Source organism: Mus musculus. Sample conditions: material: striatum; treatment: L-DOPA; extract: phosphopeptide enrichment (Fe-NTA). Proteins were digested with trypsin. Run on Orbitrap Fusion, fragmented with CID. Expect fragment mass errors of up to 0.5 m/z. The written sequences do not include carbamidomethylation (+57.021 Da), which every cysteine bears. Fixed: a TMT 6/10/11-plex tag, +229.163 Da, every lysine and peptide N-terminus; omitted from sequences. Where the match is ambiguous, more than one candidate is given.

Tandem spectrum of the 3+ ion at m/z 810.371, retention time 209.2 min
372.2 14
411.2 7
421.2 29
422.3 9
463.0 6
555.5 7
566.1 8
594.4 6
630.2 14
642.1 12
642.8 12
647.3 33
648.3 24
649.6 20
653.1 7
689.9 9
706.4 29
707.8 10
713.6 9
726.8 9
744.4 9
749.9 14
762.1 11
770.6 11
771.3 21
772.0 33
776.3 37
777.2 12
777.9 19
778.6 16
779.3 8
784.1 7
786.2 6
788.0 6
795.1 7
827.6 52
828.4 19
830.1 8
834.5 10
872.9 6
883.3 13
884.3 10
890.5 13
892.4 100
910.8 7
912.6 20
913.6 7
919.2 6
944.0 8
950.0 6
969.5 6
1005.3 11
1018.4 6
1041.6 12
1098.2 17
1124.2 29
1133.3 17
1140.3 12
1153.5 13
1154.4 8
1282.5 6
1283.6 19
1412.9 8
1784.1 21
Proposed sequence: ASSPPY(ph)GALEEELEPEPSAF
Probability: 0.55
Alternatives: ASS(ph)PPYGALEEELEPEPSAF (0.25); AS(ph)SPPYGALEEELEPEPSAF (0.05)
These differ only in where the modification sits.
Protein: Spermatogenesis-associated protein 2-like protein (Spata2l, Q8BNN1)
Protein positions: 287-306
Peaks accounted for, taking the likeliest candidate: y4+ (421.2), y6+ (647.3), y7+ (776.3), y9+ (1018.4), b7+ (969.5), b9+ (1153.5), b10+ (1282.5), b10++ (642.1), b11++ (706.4), b12++ (771.3), b13++ (827.6), b16++ (1005.3), y4+ 13C (422.3), y7+ 13C (777.2), b9+ 13C (1154.4)